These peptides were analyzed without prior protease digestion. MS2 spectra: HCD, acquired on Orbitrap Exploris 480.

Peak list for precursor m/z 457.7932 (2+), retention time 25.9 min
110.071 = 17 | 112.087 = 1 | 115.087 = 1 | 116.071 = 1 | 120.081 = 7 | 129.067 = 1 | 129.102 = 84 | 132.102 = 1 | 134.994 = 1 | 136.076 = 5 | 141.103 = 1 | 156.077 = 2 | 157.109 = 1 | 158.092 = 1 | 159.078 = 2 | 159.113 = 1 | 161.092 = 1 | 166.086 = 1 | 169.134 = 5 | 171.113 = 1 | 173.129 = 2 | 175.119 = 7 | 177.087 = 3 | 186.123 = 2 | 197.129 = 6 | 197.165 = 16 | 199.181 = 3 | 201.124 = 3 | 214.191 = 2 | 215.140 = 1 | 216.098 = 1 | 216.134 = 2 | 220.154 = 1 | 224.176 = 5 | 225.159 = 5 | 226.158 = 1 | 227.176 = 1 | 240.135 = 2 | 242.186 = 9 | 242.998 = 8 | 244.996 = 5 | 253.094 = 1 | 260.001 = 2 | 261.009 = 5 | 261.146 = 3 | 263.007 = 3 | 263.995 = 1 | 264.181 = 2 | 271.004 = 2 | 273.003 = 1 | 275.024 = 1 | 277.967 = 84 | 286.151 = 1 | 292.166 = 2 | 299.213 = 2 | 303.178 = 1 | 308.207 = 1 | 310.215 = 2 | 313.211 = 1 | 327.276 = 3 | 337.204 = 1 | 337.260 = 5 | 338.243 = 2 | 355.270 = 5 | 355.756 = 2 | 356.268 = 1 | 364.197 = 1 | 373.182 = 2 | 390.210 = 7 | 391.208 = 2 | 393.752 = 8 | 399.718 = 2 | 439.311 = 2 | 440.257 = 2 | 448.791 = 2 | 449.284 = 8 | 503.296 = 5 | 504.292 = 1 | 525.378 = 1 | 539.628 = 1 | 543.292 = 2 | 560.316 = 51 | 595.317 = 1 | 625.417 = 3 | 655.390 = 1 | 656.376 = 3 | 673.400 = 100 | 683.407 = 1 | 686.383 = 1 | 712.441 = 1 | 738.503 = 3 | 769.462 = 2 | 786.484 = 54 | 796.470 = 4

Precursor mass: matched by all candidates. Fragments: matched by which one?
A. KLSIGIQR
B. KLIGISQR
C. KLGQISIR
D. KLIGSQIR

Candidate B: KLIGISQR. Counting the matched b and y ions gives 7 for A, 11 for B, 7 for C and 9 for D.

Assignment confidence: 0.99
Interpreted peaks:
R-NH3 immonium 112.087
y1-H2O 157.109
y1-NH3 158.092
int. IG 171.113
int. IS-CO 173.129
y1 175.119
int. LI-CO 199.181
int. IS 201.124
a2 214.191
int. SQ 216.098
b2-H2O 224.176
b2-NH3 225.159
int. LI 227.176
b2 242.186
y2-NH3 286.151
y2 303.178
a3 327.276
y6++ 337.204
b3-H2O 337.260
b3-NH3 338.243
b3 355.270
y3-NH3 373.182
y3 390.210
parent-H2O++ 448.791
parent-NH3++ 449.284
y4 503.296
b5 525.378
y5-NH3 543.292
y5 560.316
y6-H2O 655.390
y6-NH3 656.376
y6 673.400
y7-NH3 769.462
y7 786.484